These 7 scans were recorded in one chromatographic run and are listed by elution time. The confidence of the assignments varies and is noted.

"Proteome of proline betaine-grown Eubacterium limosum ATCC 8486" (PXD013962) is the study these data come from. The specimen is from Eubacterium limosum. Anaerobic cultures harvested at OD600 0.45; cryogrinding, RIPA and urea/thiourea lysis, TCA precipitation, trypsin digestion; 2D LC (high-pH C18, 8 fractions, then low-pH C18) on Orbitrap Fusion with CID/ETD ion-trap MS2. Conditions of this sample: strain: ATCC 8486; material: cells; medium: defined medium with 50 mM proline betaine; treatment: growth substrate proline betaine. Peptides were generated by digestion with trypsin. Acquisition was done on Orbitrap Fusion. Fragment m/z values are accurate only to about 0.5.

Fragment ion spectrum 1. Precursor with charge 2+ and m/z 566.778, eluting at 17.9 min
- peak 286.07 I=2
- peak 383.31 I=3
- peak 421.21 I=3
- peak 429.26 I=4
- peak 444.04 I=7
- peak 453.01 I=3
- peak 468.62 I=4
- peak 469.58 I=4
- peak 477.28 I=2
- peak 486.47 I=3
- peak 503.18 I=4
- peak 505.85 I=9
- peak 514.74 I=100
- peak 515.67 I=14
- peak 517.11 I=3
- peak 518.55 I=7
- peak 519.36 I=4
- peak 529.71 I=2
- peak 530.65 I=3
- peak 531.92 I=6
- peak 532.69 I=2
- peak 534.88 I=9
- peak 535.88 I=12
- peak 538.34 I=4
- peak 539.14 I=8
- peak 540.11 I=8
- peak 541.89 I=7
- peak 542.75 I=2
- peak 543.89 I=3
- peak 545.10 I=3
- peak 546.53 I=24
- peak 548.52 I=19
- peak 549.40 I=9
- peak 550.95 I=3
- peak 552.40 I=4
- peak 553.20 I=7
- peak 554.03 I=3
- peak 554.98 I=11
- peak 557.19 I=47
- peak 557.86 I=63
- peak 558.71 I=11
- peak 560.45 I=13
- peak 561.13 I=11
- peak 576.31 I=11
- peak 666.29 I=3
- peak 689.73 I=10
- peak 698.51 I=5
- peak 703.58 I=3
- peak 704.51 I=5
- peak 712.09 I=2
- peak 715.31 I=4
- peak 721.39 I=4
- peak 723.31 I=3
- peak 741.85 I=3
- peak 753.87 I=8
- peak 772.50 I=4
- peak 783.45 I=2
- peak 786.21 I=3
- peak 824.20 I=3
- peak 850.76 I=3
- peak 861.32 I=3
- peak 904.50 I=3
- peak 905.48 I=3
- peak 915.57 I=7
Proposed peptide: IDSIQNN[Deamidated]EAK - low, 40% / IDSIQN[Deamidated]NEAK - low, 40%
Observed mass: 1131.541 Da
Labelled peaks (top candidate): {"precursor-H2O++": 557.86, "b5": 557.19, "y5": 576.31, "b8": 915.57, "b4": 429.26, "y8": 904.50}

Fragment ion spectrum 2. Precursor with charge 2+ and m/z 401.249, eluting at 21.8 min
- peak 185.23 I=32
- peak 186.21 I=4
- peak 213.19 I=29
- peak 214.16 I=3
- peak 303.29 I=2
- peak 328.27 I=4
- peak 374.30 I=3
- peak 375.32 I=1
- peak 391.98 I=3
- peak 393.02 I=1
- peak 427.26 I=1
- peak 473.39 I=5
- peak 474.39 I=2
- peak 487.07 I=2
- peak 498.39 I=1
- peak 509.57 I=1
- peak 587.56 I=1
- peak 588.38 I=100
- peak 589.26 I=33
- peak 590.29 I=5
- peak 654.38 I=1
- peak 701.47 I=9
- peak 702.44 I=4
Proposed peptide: VLDVAGVK via the M+1 peak - high, 99%
Elemental formula: C36H65N9O11 | Cleavages seen: 5 of 7 | Taxon: Eubacterium limosum | Observed mass: 800.483 Da (M+1 peak)
Labelled peaks: {"y6": 588.38, "y6 M+1": 589.26, "a2": 185.23, "b2": 213.19, "y7": 701.47, "y5": 473.39, "b3": 328.27, "y7 M+1": 702.44, "y4": 374.30, "precursor-H2O++": 391.98, "y3": 303.29, "y5 M+1": 474.39, "b5": 498.39, "y4 M+1": 375.32, "b4": 427.26}

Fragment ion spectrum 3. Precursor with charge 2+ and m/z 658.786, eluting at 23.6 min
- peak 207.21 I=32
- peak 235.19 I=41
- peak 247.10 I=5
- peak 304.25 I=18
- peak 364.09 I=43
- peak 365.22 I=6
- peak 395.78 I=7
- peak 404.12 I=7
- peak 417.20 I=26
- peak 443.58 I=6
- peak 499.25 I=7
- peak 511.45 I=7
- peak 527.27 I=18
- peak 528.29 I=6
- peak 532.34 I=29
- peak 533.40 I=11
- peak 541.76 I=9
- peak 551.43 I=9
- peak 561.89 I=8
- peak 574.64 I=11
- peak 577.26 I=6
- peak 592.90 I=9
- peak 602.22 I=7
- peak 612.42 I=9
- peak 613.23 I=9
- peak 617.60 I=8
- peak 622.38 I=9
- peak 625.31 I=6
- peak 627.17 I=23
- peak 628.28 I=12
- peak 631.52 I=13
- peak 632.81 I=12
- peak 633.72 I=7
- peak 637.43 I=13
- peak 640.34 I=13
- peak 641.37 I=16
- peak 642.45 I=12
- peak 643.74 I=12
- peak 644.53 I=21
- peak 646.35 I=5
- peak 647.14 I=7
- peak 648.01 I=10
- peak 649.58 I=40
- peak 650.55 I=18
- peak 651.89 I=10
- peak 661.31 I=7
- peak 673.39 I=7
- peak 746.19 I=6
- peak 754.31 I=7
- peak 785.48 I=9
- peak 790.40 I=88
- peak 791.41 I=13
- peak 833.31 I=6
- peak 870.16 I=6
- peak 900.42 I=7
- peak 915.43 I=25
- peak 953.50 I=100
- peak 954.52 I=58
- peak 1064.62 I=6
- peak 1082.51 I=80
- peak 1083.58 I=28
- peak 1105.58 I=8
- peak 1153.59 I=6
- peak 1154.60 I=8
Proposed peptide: YAEYEEDIQ[Deamidated]R - high, 99%
Elemental formula: C57H81N13O23 | Cleavages seen: 8 of 9 | Observed mass: 1315.557 Da
Labelled peaks: {"y7": 953.50, "y6": 790.40, "y8": 1082.51, "y7 M+1": 954.52, "b3": 364.09, "b2": 235.19, "precursor-H2O++": 649.58, "a2": 207.21, "y4": 532.34, "y8 M+1": 1083.58, "y3": 417.20, "y2": 304.25, "b4": 527.27, "y6 M+1": 791.41, "y4 M+1": 533.40, "y8++": 541.76, "b6": 785.48, "b7": 900.42, "y6++": 395.78, "y5": 661.31, "a4": 499.25, "y9": 1153.59, "b3 M+1": 365.22, "b4 M+1": 528.29, "y8-H2O": 1064.62, "y9++": 577.26}

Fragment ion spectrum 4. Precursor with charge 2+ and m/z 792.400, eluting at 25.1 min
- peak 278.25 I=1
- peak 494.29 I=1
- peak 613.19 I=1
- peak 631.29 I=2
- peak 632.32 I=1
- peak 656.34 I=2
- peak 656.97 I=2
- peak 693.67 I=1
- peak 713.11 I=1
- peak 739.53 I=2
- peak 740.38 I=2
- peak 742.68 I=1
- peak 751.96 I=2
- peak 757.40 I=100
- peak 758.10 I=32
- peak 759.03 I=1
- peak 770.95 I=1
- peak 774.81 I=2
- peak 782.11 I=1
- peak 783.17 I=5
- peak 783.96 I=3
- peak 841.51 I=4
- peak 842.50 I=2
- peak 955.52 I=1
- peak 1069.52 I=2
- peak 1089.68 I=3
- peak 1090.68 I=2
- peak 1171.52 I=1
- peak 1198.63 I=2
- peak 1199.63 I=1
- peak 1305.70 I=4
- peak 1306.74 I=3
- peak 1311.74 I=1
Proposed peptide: TGILENNPIHTDMK via the M+1 peak - fairly high, 90%
Elemental formula: C67H111N19O23S | Cleavages seen: 5 of 13 | Observed mass: 1582.785 Da (M+1 peak)
Labelled peaks: {"precursor-H2O++": 783.17, "b12": 1305.70, "y7": 841.51, "b12 M+1": 1306.74, "b10": 1089.68, "y11++": 656.34, "y5": 631.29, "y7 M+1": 842.50, "b10 M+1": 1090.68, "y4": 494.29, "y2": 278.25}

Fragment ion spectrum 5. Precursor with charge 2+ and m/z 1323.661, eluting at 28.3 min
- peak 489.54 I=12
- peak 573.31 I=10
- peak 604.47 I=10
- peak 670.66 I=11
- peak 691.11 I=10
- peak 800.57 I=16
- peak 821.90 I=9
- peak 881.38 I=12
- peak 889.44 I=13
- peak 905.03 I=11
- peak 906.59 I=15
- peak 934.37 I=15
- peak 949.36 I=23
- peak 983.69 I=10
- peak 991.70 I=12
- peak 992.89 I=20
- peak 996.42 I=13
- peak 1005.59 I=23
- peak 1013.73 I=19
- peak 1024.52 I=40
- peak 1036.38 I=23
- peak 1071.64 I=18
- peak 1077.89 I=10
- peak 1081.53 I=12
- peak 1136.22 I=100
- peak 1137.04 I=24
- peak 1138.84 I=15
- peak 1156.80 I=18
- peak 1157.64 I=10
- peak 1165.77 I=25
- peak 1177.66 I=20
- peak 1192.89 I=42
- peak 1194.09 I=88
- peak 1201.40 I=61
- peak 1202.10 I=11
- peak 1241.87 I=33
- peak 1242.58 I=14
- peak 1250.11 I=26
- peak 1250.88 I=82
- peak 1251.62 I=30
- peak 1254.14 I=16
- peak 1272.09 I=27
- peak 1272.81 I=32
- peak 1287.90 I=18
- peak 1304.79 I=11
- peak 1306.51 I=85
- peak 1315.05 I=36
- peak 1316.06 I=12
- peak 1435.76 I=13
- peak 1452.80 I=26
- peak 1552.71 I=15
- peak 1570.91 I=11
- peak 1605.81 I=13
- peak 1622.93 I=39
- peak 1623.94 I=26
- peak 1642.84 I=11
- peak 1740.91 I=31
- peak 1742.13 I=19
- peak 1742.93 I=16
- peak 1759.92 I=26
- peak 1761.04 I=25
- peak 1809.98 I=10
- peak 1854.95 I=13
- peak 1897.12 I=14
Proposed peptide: LFN[Deamidated]SISSHHGLQFTAVNTSDTAAVK - medium, 75%
Observed mass: 2645.307 Da
Labelled peaks: {"y22++": 1136.22, "b24++": 1250.88, "b23++": 1201.40, "b9": 1024.52, "y16": 1622.93, "precursor-H2O++": 1315.05, "b16": 1740.91, "y14": 1452.80, "y16 M+1": 1623.94, "y17": 1759.92, "b22++": 1165.77, "y17 M+1": 1761.04, "y10": 1005.59, "y12 or b11-NH3": 1177.66, "y9": 906.59, "b14-H2O": 1552.71, "y18": 1897.12, "y9-NH3": 889.44, "y14-NH3": 1435.76, "b17": 1854.95, "b10": 1081.53, "b14": 1570.91, "y6": 604.47, "y19-H2O++": 983.69}

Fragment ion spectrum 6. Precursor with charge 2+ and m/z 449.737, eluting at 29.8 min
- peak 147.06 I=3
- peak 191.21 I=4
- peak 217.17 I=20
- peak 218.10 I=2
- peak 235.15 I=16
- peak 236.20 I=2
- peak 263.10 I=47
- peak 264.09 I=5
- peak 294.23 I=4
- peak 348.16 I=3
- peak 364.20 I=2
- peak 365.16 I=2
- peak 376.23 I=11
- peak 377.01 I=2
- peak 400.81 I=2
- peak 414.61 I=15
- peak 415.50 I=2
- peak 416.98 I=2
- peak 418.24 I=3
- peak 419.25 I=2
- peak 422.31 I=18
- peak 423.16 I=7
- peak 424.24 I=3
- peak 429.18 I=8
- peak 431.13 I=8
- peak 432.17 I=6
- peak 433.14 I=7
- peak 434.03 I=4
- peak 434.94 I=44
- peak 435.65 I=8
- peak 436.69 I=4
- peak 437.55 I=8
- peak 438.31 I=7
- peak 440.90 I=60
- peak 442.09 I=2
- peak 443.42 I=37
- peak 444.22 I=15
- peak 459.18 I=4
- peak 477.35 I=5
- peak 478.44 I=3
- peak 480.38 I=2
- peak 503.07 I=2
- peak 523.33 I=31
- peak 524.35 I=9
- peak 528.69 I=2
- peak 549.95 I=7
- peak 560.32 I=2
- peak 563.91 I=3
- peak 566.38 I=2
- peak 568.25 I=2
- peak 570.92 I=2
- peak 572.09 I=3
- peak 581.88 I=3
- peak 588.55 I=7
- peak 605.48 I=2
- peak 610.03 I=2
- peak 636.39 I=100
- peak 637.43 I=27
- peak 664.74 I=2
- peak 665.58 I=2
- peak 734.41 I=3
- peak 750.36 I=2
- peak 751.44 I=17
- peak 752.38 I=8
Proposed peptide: FN[Deamidated]LTGAFK - high, 99%
Elemental formula: C43H63N9O12 | Cleavages seen: 7 of 7 | Observed mass: 897.459 Da
Labelled peaks: {"y6": 636.39, "precursor-H2O++": 440.90, "b2": 263.10, "y5": 523.33, "y6 M+1": 637.43, "y4": 422.31, "y7": 751.44, "a2": 235.15, "b3": 376.23, "y5 M+1": 524.35, "y4 M+1": 423.16, "b4": 477.35, "y2": 294.23, "b4-H2O": 459.18, "y1": 147.06, "y3": 365.16}

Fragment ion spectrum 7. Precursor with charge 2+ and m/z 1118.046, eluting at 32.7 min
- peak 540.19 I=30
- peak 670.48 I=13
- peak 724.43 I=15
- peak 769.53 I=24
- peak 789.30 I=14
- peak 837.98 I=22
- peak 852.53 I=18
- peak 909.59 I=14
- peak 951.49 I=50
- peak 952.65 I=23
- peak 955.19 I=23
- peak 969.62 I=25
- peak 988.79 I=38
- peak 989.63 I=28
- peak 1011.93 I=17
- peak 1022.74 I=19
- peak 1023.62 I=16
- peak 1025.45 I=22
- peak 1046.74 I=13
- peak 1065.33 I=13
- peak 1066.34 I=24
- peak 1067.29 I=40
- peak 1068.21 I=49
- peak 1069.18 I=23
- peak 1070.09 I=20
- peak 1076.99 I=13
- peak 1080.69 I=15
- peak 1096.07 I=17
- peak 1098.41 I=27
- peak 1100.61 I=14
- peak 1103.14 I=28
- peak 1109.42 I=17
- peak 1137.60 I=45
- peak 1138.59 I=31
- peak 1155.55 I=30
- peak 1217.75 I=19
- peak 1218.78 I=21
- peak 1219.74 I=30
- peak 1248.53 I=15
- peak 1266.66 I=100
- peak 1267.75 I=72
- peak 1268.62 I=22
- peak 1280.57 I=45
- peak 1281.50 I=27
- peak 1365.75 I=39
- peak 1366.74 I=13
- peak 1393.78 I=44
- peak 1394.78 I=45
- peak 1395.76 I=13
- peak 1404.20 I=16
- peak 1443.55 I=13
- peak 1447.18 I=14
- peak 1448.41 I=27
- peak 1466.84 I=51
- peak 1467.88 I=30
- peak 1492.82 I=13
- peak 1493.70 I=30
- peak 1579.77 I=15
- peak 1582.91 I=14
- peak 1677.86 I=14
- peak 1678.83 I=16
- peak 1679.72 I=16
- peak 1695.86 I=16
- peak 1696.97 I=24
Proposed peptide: VC[Carbamidomethyl]PVEAITVENN[Deamidated]LAAIDYDK - low, 50% / VC[Carbamidomethyl]PVEAITVEN[Deamidated]NLAAIDYDK - very low, 30%
Taxon: Eubacterium limosum | Observed mass: 2234.077 Da
Labelled peaks (top candidate): {"y11": 1266.66, "y11 M+1": 1267.75, "y13": 1466.84, "b9-H2O": 951.49, "y10": 1137.60, "y12": 1365.75, "y18++": 988.79, "y10 M+1": 1138.59, "b14-H2O": 1493.70, "y13 M+1": 1467.88, "y4": 540.19, "b9": 969.62, "b7": 769.53, "b9-H2O M+1": 952.65, "b8-H2O": 852.53, "precursor-H2O++": 1109.42, "b16-NH3 M+1": 1679.72, "b16": 1695.86, "b16-NH3": 1678.83, "y6": 724.43, "y14": 1579.77, "b10-H2O": 1080.69, "b16-H2O": 1677.86, "b15": 1582.91, "y12 M+1": 1366.74}